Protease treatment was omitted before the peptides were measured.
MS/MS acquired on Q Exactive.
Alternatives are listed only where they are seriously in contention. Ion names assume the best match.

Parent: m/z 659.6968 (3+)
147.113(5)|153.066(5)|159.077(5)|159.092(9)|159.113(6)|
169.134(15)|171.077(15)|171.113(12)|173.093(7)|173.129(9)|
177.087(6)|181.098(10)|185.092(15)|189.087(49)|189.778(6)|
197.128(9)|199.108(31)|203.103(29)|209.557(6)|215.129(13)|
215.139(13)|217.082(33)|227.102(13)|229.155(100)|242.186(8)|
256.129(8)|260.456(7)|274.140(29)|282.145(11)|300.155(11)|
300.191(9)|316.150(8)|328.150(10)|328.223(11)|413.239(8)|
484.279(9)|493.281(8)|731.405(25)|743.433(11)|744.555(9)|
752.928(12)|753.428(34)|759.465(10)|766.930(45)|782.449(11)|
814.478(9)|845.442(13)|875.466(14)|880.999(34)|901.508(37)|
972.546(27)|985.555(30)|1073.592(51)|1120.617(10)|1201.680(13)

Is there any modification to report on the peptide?
No.

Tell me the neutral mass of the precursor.
The calculation (m/z − 1.00728) × 3 returns 1976.069 Da.

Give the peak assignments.
y2 +PL	229.155
y3 +A	300.191
y7	743.433
y8 +A	814.478
y9 +S	901.508
y10 +A	972.546
y11 +T	1073.592
y12 +K	1201.680
y17(2+)	880.999
b2 +SE	217.082
a2	189.087
SAP internal	256.129
PTT-18 internal	282.145
PTT internal	300.155
EPT internal	328.150
PTTL internal	413.239

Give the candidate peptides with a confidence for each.
SEPTTLFKTASALRSSAPL (confidence 0.99)

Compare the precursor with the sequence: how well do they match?
The expected m/z is 659.6932, making the error +5.4 ppm.